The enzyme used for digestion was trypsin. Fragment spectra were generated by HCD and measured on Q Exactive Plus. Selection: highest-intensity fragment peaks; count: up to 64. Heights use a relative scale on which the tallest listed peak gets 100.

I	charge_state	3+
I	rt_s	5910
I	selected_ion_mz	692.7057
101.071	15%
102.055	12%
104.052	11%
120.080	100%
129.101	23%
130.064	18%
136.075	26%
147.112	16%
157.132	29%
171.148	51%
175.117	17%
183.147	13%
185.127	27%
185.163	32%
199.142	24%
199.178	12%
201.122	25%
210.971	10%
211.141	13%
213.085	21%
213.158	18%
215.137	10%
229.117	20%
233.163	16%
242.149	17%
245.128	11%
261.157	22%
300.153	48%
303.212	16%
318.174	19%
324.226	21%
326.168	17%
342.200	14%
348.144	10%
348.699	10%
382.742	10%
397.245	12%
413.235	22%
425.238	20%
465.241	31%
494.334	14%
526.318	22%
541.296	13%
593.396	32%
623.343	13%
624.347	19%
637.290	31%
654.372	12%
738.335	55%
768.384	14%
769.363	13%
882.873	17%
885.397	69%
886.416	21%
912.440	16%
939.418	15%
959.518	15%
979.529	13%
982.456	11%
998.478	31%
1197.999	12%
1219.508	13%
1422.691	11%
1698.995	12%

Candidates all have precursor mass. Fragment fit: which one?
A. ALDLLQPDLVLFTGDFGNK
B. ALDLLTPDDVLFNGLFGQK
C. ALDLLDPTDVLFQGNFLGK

A. Counting the matched b and y ions gives 14 for A, 5 for B and 6 for C.

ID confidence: 0.99
Annotated peaks:
y1	147.112
y2	261.157
y3	318.174
y4	465.241
y6	637.290
y7	738.335
y8	885.397
y9	998.478
b2	185.127
b3	300.153
b4	413.235
b5	526.318
b6	654.372
b9	979.529
y1-18	129.101
a2	157.132
int(LV-28)	185.163
int(LD-28)	201.122
int(PD)	213.085
int(LV)	213.158
int(LD)	229.117
int(LQ)	242.149
int(PDL)	326.168
int(LDL)	342.200
int(PDLV)	425.238
Q immonium	101.071
F immonium	120.080